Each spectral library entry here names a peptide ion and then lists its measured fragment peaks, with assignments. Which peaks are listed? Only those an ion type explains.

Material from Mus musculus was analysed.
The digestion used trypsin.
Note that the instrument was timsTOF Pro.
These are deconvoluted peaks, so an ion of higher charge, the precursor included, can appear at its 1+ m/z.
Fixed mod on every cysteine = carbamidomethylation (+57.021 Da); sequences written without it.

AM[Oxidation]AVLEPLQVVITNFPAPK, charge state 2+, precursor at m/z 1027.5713
(219.08,1) <b2>
(290.11,9) <b3>
(318.15,1) <internal-M[Oxidation]AV>
(361.19,12) <a4>
(389.18,19) <b4>
(412.25,8) <y4>
(431.23,3) <internal-M[Oxidation]AVL>
(438.27,4) <b5-CH4SO>
(468.25,1) <internal-EPLQ>
(474.27,7) <a5>
(502.27,18) <b5>
(537.34,2) <internal-PLQVV>
(559.32,5) <y5>
(567.31,8) <b6-CH4SO>
(603.31,8) <a6>
(631.31,61) <b6>
(673.36,3) <y6>
(728.36,3) <b7>
(774.41,7) <y7>
(841.45,4) <b8>
(887.50,7) <y8>
(969.50,4) <b9>
(986.56,11) <y9>
(1068.57,3) <b10>
(1085.63,6) <y10>
(1167.64,2) <b11>
(1213.69,2) <y11>
(1423.83,26) <y13>
(1552.87,8) <y14>
(1665.95,2) <y15>
(1765.02,3) <y16>
(1836.06,5) <y17>
(2054.13,100) <parent>
Reliability: 0.99

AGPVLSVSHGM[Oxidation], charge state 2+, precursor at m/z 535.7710
(197.13,4) <internal-PV>
(223.08,8) <y2>
(226.12,6) <b3>
(342.12,4) <y3-H2O>
(360.13,12) <y3>
(447.17,37) <y4>
(462.73,6) <y9-H2O++>
(471.74,19) <y9++>
(546.23,24) <y5>
(569.26,27) <y6-CH4SO>
(615.25,12) <y6-H2O>
(633.26,95) <y6>
(728.33,19) <y7-H2O>
(746.35,100) <y7>
(827.41,5) <y8-H2O>
(845.41,13) <y8>
Reliability: 0.98